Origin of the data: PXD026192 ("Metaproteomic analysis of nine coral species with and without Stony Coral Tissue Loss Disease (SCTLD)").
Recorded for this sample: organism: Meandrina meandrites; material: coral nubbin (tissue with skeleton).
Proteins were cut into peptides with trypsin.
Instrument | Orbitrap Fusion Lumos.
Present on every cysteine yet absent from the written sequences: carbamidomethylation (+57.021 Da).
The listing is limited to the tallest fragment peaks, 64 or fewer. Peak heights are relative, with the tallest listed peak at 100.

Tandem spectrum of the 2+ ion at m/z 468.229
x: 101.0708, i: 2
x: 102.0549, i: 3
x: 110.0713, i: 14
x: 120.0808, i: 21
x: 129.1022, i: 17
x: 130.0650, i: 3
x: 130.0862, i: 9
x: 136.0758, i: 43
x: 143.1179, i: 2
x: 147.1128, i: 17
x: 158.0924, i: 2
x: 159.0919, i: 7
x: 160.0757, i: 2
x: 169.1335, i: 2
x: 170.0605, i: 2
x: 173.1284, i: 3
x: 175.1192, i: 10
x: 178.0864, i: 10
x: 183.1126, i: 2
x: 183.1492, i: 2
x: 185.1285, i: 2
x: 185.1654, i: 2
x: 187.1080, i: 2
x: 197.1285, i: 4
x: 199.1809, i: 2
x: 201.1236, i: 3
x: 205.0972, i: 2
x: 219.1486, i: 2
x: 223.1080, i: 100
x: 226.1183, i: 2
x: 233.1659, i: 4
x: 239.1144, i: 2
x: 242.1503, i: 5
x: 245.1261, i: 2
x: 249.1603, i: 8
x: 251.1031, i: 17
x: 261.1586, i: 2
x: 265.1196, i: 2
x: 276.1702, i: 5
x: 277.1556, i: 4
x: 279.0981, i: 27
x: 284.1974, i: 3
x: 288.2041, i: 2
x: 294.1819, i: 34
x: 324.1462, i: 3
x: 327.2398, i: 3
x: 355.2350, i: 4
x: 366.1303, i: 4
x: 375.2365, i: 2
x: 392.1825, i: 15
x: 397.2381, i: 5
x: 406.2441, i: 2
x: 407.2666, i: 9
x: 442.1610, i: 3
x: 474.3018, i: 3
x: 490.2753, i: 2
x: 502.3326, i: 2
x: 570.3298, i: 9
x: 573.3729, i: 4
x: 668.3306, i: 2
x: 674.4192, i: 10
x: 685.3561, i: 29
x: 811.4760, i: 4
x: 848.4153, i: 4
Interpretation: SYDYLFK
Match probability: 99%
Modified residues: none
Molecular formula: C46H62N8O13
Theoretical neutral mass: 934.4436 Da
Explained intensity: 71%
Bond coverage: 6 of 6
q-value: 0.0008
Fragment assignments:
m/z 147.1128: y1
m/z 294.1819: y2
m/z 407.2666: y3
m/z 570.3298: y4
m/z 685.3561: y5
m/z 848.4153: y6
m/z 251.1031: b2
m/z 366.1303: b3
m/z 129.1022: y1-18
m/z 130.0862: y1-17
m/z 276.1702: y2-18
m/z 277.1556: y2-17
m/z 668.3306: y5-17
m/z 223.1080: a2
m/z 233.1659: internal-LF-28
m/z 261.1586: internal-LF
m/z 279.0981: internal-YD
m/z 392.1825: internal-DYL
m/z 442.1610: internal-YDY
m/z 120.0808: immonium F
m/z 136.0758: immonium Y